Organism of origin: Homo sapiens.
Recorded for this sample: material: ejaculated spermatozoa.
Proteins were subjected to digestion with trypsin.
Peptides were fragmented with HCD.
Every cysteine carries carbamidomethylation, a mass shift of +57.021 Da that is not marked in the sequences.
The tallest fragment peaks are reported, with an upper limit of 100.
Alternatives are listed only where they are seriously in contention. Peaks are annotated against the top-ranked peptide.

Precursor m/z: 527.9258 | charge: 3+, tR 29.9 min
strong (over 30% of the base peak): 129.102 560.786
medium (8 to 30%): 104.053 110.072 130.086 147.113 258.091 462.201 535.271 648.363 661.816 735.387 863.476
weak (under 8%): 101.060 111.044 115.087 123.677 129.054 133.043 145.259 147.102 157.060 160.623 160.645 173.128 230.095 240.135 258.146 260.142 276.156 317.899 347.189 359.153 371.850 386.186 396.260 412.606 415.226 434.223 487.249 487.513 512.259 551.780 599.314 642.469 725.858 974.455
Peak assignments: imm. M (104.053), y1-H2O (129.102), y1-NH3 (130.086), imm. C(cam) (133.043), y1 (147.113), int PC-CO (230.095), int PC (258.091), y2-H2O (258.146), b2 (260.142), y2 (276.156), y3 (347.189), int PCK (386.186), y4 (434.223), b4 (462.201), y9^2 (512.259), y5 (535.271), y10-H2O^2 (551.780), y10^2 (560.786), y12^2 (661.816), y13^2 (725.858), y7 (735.387), y8 (863.476)
Call: MKSDPCKSLTSAEK
Chance of being right: 0.99
Mods: only the fixed ones; Elemental formula: C64H112N18O24S2; Error: +1.1 ppm; Bond coverage: 11 of 13; Protein: A-kinase anchor protein 4 (AKAP4, Q5JQC9); Residues: 482-495; Order not fixed by the main ion series: S3-D4, S8-L9